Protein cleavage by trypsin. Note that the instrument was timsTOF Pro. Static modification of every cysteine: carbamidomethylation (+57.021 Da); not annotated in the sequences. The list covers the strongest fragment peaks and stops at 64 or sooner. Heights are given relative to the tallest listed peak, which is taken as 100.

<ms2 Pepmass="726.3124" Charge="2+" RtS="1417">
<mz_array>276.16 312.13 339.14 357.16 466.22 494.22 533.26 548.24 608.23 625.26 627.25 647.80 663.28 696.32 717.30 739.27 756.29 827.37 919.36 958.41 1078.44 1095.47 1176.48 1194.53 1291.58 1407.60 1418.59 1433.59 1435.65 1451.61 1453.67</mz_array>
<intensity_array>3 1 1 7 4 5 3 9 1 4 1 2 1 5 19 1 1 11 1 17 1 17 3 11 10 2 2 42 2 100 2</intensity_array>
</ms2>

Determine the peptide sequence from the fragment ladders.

Precursor m/z = 726.3124, charge = 2+, neutral mass = 1450.610 Da.

y series (read from the C-terminus; start 19.018, water plus a proton):
y2 276.16: +257.14 = a gap that could be E + K, or R + T
y4 533.26: +257.10 = a gap that could be A + W, or C(+57.02) + P, or E + Q
y5 696.32: +163.06 = Y
y6 827.37: +131.05 = M
y7 958.41: +131.04 = M
y8 1095.47: +137.06 = H
y9 1194.53: +99.06 = V
y10 1291.58: +97.05 = P
Beyond the last y ion, up to the whole peptide (MH+): 160.04 = C(+57.02)

b series, N-terminal residue first, counted from a proton (1.007):
b ion 357.16: +356.15 = residues left unassigned
b ion 494.22: +137.06 = H
b ion 625.26: +131.04 = M
b ion 756.29: +131.03 = M
b ion 919.36: +163.07 = Y

Combined: CPVHMMY<gap 257.10><gap 257.14>. These steps give only the mass of each gap.

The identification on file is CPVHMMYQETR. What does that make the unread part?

QE weighs 257.101, for the gap of 257.10.
TR weighs 257.149, for the gap of 257.14.
Calculated mass 1450.616 Da; observed 1450.610 Da.

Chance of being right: 99%
Peak labels: 276.16: y2, 533.26: y4, 696.32: y5, 827.37: y6, 958.41: y7, 1095.47: y8, 548.24: y8++, 1194.53: y9, 1291.58: y10, 357.16: b3, 494.22: b4, 625.26: b5, 756.29: b6, 919.36: b7, 1078.44: y8-NH3, 339.14: b3-H2O, 466.22: a4, 717.30: p-H2O++, 1451.61: p